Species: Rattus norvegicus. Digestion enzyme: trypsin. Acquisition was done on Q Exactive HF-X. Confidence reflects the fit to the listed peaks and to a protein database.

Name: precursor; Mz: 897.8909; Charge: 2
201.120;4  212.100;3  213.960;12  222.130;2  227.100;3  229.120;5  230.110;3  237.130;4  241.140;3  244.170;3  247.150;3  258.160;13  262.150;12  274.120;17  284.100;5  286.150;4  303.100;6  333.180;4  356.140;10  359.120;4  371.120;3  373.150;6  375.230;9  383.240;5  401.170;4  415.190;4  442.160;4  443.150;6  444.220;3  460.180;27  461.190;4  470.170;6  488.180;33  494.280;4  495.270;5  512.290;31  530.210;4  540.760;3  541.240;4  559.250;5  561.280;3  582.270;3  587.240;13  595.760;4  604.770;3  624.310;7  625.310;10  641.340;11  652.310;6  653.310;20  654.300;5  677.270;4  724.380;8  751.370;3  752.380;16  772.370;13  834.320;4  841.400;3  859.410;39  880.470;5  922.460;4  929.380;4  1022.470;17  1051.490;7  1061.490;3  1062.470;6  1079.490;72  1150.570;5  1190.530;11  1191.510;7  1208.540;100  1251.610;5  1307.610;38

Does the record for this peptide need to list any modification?
Negative.

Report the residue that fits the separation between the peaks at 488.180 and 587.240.
Observed difference: 99.060. Matching residue: valine (V). Residue mass: 99.068.

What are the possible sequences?
DADWVEGYSMEHLSR (confident, 98%)

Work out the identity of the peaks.
y(2) 262.150; y(3) 375.230; y(4) 512.290; y(5) 641.340; y(6) 772.370; y(7) 859.410; y(8) 1022.470; y(9) 1079.490; y(10) 1208.540; y(10)++ 604.770; y(11) 1307.610; y(11)++ 654.300; b(4) 488.180; b(5) 587.240; y(4)-H2O 494.280; y(4)-NH3 495.270; y(5)-NH3 624.310; y(7)-H2O 841.400; y(9)-H2O 1061.490; y(9)-NH3 1062.470; y(10)-H2O 1190.530; y(10)-NH3 1191.510; y(10)-H2O++ 595.760; b(4)-H2O 470.170; a(4) 460.180; a(5) 559.250; internal ADW 373.150

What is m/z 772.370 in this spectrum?
Identity of m/z 772.370: y(6) - the last 6 residues (MEHLSR), charge 1+.

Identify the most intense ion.
The ion y(10) gives the peak at m/z 1208.540; it corresponds to the last 10 residues (EGYSMEHLSR), charge 1+.

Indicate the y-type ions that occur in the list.
y2, y3, y4, y5, y6, y7, y8, y9, y10 and y11.

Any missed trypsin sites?
No site was missed.